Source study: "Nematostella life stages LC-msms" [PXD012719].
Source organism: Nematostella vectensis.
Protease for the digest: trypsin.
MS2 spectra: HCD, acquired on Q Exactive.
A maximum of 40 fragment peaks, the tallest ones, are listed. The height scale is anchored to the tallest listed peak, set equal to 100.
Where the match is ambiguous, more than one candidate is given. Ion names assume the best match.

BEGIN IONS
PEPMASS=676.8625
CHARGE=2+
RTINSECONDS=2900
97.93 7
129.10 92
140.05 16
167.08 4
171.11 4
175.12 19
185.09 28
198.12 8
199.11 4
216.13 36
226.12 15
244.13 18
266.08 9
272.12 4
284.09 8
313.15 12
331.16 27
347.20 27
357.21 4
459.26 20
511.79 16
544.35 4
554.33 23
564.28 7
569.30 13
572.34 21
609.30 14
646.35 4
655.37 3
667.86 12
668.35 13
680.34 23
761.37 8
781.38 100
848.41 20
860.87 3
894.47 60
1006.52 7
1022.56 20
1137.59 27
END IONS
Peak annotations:
m/z 781.38: y7
m/z 894.47: y8
m/z 216.13: b2
m/z 347.20: y3
m/z 1137.59: y10
m/z 331.16: b3
m/z 554.33: b5-H2O
m/z 680.34: y6
m/z 572.34: b5
m/z 459.26: b4
m/z 1022.56: y9
m/z 175.12: y1
m/z 244.13: int KD
m/z 511.79: y9 2+
m/z 609.30: y5
m/z 569.30: y10 2+
m/z 668.35: p-NH3 2+
m/z 667.86: p-H2O 2+
m/z 313.15: b3-H2O
m/z 198.12: b2-H2O
m/z 1006.52: b9
m/z 357.21: int DKI
m/z 544.35: a5
m/z 199.11: b2-NH3
Call: SKDKITAFDATR, 99%
Monoisotopic mass: 1351.7096 Da | Matched intensity: 70% | Backbone bonds with an ion: 8 of 11 | Protein match: PurE domain-containing protein (NEMVEDRAFT_v1g142804, A7T273) | Protein positions: 31-42